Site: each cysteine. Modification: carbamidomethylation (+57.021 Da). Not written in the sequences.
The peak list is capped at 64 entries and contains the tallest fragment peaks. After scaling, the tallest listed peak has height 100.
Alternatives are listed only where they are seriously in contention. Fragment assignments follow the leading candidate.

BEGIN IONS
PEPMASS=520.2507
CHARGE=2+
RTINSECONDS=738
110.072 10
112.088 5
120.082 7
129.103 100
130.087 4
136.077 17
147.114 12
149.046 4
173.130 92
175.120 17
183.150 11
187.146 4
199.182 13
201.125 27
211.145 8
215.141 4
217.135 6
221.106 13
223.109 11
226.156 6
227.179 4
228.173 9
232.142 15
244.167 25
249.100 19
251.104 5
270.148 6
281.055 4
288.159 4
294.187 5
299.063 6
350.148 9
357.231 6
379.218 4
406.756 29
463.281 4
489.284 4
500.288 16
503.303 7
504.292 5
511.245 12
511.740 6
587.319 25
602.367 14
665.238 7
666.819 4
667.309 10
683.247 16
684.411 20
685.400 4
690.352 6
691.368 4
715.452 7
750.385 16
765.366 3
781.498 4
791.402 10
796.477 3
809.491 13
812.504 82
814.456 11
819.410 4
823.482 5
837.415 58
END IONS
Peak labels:
- 147.114: y1+ +K
- 244.167: y2+ +P
- 690.352: y6+
- 791.402: y7+ +T
- 249.100: b2+ +[Gln->pyro-Glu]-QH
- 350.148: b3+ +T
- 683.247: b6+ +SMD
- 129.103: y1-H2O+
- 130.087: y1-NH3+
- 226.156: y2-H2O+
- 665.238: b6-H2O+
- 221.106: a2+
- 511.245: p-H2O++
- 511.740: p-NH3++
- 110.072: imm(H)
Sequence: [Gln->pyro-Glu]-QHTSMDLPK (confidence 99%)
Modifications: cyclisation to pyroglutamate on the N-terminus
Chemical formula: C44H70N12O15S
Monoisotopic mass: 1038.4804 Da
Matched intensity: 28%
Bond coverage: 5 of 8
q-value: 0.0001
Source protein: RNA-binding protein 10 (RBM10, P98175)
Protein positions: 707-715
Taxon: Homo sapiens
Stretches of unproven order: Q1-H2, S4-D6
Another precursor seems to contribute: SLSYSPVER/2 at m/z 519.27, with y1+ 175.120, b2+ 201.125, b3+ 288.159, y4+ 500.288, y5+ 587.319, y6+ 750.385, y7+ 837.415

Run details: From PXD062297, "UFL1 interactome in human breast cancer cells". The sample under study is from Homo sapiens. Sample details: strain: MDA-MB-231; material: cells; genotype: stable expression of Flag-UFL1; treatment: MG132; anti-Flag pull-down of Flag-UFL1; time: 6 h MG132; extract: anti-Flag immunoprecipitate, in-gel tryptic digest. The protein sample was treated with trypsin for digestion. Instrument and fragmentation method: Q Exactive, HCD.